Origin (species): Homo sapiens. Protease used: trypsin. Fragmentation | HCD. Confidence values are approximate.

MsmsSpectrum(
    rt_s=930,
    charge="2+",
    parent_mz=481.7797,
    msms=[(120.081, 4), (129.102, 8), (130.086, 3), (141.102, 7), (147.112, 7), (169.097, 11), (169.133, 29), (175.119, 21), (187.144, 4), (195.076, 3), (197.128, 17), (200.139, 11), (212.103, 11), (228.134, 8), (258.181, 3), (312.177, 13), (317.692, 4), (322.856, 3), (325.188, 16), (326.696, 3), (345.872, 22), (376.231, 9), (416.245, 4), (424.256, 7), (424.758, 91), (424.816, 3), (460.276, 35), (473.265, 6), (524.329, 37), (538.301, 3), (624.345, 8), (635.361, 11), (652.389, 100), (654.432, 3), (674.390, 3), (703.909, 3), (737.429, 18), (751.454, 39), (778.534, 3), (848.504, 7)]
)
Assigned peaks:
internal PV-CO 169.133
y1 175.119
internal PV 197.128
internal VQ-CO 200.139
b2 212.103
internal VQ 228.134
y2 312.177
internal PVQ 325.188
y5²⁺ 326.696
y6²⁺ 376.231
y7-NH3²⁺ 416.245
internal PVQV 424.256
y7²⁺ 424.758
precursor-NH3²⁺ 473.265
y4 524.329
b5 538.301
y5-NH3 635.361
y5 652.389
y6 751.454
y7 848.504
Possible identities:
* (+43.01)-APVQVIHR | confident
PTMs: carbamylation on the N-terminus | Chemical formula: C42H71N15O11 | Precursor mass error: -0.9 ppm | Matched intensity: 74% | Cleavages seen: 7 of 7 | Protein: Proteasomal ATPase-associated factor 1 (PAAF1, Q9BRP4) | Location: 313-320 | Organism: Homo sapiens | Precursor neutral mass: 961.545 Da | Order not fixed by the main ion series: none